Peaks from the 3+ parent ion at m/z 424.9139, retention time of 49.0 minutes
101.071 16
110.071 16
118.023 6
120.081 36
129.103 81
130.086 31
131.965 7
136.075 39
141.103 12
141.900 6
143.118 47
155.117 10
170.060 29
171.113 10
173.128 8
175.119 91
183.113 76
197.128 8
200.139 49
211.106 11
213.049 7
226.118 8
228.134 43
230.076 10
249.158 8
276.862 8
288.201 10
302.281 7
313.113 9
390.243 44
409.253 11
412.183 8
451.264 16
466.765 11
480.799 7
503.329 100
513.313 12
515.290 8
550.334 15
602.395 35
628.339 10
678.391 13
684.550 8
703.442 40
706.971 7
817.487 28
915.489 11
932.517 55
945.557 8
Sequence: LNLN[Deamidated]NTVLSKR (0.98)
Modified residues: deamidation on N4; Formula: C54H97N17O18; Error: +0.1 ppm; Matched intensity: 47%; Backbone bonds with an ion: 8 of 10; Species: Homo sapiens; Precursor neutral mass: 1271.720 Da
Labelled peaks:
503.329	y4
175.119	y1
932.517	y8
200.139	a2
390.243	y3
228.134	b2
703.442	y6
602.395	y5
817.487	y7
466.765	y8 2+
915.489	y8-NH3
211.106	b2-NH3
409.253	y7 2+
230.076	int. N[Deamidated]N

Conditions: Biological source: Homo sapiens. Experimental condition: strain: ZR-75-1; material: cultured breast cancer cells; health: breast carcinoma cell line; method: label-free LC-MS/MS, Q Exactive. Enzymatic digestion was performed using trypsin. The fragmentation method was HCD.